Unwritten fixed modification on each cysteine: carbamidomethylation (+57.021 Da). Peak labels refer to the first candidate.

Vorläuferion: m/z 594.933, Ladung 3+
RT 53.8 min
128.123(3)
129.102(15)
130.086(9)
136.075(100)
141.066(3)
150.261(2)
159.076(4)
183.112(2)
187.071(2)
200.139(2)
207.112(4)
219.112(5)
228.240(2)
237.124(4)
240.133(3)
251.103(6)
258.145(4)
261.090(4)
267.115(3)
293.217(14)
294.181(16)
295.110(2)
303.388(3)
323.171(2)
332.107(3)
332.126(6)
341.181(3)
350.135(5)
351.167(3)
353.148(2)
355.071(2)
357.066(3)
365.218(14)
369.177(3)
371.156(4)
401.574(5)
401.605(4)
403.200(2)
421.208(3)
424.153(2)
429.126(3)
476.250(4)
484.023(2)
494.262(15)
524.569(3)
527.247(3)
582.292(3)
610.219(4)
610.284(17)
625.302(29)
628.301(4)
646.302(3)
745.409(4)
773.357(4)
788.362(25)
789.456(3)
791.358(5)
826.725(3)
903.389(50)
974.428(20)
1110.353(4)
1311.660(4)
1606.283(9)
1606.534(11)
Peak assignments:
| m/z | ion |
|---|---|
| 294.181 | y2 +FK |
| 365.218 | y3 +A |
| 183.112 | y3^2 |
| 494.262 | y4 +E |
| 625.302 | y5 +M |
| 788.362 | y6 +Y |
| 903.389 | y7 +D |
| 974.428 | y8 +A |
| 258.145 | b2 +EK |
| 646.302 | b6 |
| 129.102 | y1-H2O |
| 130.086 | y1-NH3 |
| 476.250 | y4-H2O |
| 240.133 | b2-H2O |
| 369.177 | b3-H2O |
| 527.247 | b5-H2O |
| 791.358 | b7-H2O |
| 141.066 | internal-TG-H2O |
| 159.076 | internal-TG |
| 187.071 | internal-AD |
| 219.112 | internal-AF |
| 261.090 | internal-ME |
| 267.115 | internal-YM-CO |
| 295.110 | internal-YM |
| 332.126 | internal-MEA |
| 350.135 | internal-YAD |
| 424.153 | internal-YME |
| 136.075 | imm. Y |
First choice: EKETGTYADYMEAFK (confident)
Modifications: none | Formula: C79H115N17O28S | Intensity explained: 70% | Bonds covered: 9 of 14 | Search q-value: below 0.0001 | Neutral mass: 1781.777 Da

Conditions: Organism of origin: Schistosoma mansoni. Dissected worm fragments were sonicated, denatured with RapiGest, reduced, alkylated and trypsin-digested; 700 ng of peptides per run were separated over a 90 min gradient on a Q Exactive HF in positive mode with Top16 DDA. Conditions of this sample: material: esophageal fragment of adult worm; time: adult, 45 days after mouse infection. The sample was digested using trypsin. The spectra were recorded on Q Exactive HF.